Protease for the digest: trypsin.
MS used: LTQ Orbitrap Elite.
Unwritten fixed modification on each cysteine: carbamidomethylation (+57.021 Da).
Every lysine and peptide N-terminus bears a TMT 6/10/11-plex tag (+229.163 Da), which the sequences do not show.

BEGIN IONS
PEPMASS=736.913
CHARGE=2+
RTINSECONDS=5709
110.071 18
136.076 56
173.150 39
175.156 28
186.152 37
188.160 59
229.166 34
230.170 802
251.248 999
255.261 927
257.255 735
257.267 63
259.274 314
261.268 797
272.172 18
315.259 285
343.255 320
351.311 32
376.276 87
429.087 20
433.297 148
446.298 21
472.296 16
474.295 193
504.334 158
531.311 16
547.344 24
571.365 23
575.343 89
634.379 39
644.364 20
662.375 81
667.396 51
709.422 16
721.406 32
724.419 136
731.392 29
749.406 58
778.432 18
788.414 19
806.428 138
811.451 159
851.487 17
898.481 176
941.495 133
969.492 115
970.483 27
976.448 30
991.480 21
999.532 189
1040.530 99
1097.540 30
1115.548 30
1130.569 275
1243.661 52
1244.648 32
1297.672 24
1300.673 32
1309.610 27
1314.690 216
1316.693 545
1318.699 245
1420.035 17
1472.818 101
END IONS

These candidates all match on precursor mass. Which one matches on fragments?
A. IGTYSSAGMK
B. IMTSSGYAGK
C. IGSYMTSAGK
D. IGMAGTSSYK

Candidate B. The b and y ion matches total 4 for A, 18 for B, 8 for C and 5 for D.

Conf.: firm, 99%
Peak labels: 230.17 is whole tag; 343.26 is b1; 315.26 is a1; 1130.57 is y9; 474.30 is b2; 999.53 is y8; 898.48 is y7; 811.45 is y6; 504.33 is y3; 433.30 is y2; 806.43 is b6; 724.42 is y5; 941.50 is a7; 969.49 is b7; 1472.82 is prec; 1040.53 is b8; 575.34 is b3; 376.28 is y1; 662.38 is b4; 749.41 is b5; 136.08 is imm(Y); 667.40 is y4; 634.38 is a4; 1097.54 is b9; 731.39 is b5-H2O; 547.34 is a3; 446.30 is a2; 644.36 is b4-H2O; 788.41 is b6-H2O; 778.43 is a6